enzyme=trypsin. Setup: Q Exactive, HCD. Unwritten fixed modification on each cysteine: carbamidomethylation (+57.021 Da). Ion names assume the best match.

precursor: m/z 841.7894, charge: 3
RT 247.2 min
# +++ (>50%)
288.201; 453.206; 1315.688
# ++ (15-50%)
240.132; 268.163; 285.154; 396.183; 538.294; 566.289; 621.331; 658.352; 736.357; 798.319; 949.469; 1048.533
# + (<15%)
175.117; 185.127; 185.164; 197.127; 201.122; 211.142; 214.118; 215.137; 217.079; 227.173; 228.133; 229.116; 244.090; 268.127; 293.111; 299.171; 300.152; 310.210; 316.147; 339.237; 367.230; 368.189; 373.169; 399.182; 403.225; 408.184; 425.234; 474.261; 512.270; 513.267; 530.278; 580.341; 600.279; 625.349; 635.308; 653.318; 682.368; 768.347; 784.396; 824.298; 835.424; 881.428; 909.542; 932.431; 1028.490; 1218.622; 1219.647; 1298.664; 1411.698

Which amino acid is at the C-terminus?
R, that is, arginine.

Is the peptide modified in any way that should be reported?
Yes, specifically cyclisation to pyroglutamate on the N-terminus.

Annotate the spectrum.
y1 = 175.117; y2 = 288.201; y3 = 403.225; y4 = 474.261; y5 = 621.331; y6 = 736.357; y7 = 835.424; y8 = 949.469; y9 = 1048.533; y12 = 1315.688; y12^2+ = 658.352; b3 = 268.127; b4 = 396.183; b5 = 453.206; b6 = 566.289; b7 = 653.318; b8 = 768.347; b9 = 881.428; y8-17 = 932.431; y12-17 = 1298.664; b7-18 = 635.308; a3 = 240.132; a4 = 368.189; a6 = 538.294; int IT-18 = 197.127; int IS = 201.122; int IP = 211.142; int VN = 214.118; int IT = 215.137; int II = 227.173; int VQ = 228.133; int DI = 229.116; int IPG = 268.163; int GVQ = 285.154; int QGI = 299.171; int ADI = 300.152; int ISD = 316.147; int PGLV = 367.230; int GISD = 373.169; int PGLVNV = 580.341

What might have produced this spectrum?
[Gln->pyro-Glu]-QGVQGISDIITIPGLVNVDFADIR [almost certain]

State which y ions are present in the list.
y1, y2, y3, y4, y5, y6, y7, y8, y9 and y12.

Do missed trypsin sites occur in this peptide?
No missed cleavages.

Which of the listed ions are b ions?
b3, b4, b5, b6, b7, b8 and b9.

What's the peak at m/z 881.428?
What appears at m/z 881.428 is b9, namely the first 9 residues (QGVQGISDI), charge 1+.